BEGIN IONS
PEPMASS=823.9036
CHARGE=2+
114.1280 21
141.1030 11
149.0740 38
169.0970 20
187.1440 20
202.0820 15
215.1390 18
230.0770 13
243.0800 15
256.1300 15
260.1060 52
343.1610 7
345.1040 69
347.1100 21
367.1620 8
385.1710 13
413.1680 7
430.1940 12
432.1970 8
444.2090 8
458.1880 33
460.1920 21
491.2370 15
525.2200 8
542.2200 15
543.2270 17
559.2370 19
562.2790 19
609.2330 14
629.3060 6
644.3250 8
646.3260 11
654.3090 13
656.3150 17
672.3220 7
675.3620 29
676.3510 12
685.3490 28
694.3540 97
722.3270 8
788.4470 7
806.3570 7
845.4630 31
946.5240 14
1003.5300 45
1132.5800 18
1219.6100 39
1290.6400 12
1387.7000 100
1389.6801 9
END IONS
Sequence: MQPASEGTGIIAGGAMR
Confidence: 0.99
Elemental formula: C67H115N21O23S2
Monoisotopic mass: 1645.7916 Da
Precursor mass error: +0.6 ppm
Backbone bonds with an ion: 11 of 16
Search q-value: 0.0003
Specificity: one end was not made by the enzyme
Residues the ladder does not order: M1-Q2, G13-R17
Fragment ions:
- y_5, 491.2370
- y_6 +A, 562.2790
- y_7 +I, 675.3620
- y_8 +I, 788.4470
- y_9 +G, 845.4630
- y_10 +T, 946.5240
- y_11 +G, 1003.5300
- y_12 +E, 1132.5800
- y_13 +S, 1219.6100
- y_14 +A, 1290.6400
- y_15 +P, 1387.7000
- y_15^2, 694.3540
- b_2 +MQ, 260.1060
- y_15-H2O^2, 685.3490
- b_2-NH3, 243.0800
- internal-PA-CO, 141.1030
- internal-PA, 169.0970
- internal-PAS, 256.1300
- internal-PASE, 385.1710

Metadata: Enzyme: trypsin. MS/MS acquired on Q Exactive.